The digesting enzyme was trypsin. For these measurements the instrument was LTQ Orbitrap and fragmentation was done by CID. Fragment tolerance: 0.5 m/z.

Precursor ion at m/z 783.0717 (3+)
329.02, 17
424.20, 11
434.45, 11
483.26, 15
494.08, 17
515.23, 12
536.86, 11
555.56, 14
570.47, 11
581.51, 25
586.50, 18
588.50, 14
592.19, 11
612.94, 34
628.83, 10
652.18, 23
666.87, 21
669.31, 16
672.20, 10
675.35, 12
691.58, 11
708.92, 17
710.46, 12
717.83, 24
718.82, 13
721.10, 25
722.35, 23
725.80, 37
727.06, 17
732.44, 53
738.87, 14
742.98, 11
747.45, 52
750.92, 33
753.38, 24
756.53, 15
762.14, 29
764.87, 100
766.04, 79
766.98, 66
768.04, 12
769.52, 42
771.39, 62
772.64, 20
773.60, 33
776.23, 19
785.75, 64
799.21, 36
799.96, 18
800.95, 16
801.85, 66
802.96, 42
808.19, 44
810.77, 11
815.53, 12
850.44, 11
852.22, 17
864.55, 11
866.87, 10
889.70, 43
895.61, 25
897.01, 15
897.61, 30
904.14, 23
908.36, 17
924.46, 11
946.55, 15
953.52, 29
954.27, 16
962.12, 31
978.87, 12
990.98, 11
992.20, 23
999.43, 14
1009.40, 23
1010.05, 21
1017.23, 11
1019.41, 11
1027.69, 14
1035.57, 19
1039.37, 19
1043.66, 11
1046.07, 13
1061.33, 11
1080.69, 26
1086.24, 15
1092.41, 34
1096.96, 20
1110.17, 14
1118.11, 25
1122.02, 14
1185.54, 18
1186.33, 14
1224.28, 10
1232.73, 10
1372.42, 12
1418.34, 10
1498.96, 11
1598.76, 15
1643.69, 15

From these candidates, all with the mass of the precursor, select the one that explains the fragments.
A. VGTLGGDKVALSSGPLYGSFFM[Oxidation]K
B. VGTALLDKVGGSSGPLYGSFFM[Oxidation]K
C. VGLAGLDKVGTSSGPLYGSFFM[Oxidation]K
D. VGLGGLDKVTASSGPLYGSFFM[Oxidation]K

Final answer: B, VGTALLDKVGGSSGPLYGSFFM[Oxidation]K.

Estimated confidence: near certain, 99%
Annotated peaks:
y_6	732.44
y_14^2	725.80
b_14-H2O^2	612.94
b_22-H2O^2	1092.41
b_9	897.61
y_18^2	953.52
y_7	895.61
y_19^2	1010.05
b_13	1185.54
b_16^2	727.06
b_20^2	954.27
y_17^2	897.01
b_21^2	1027.69
b_6	555.56
y_4	588.50
y_5	675.35
y_3-NH3 or b_5-H2O	424.20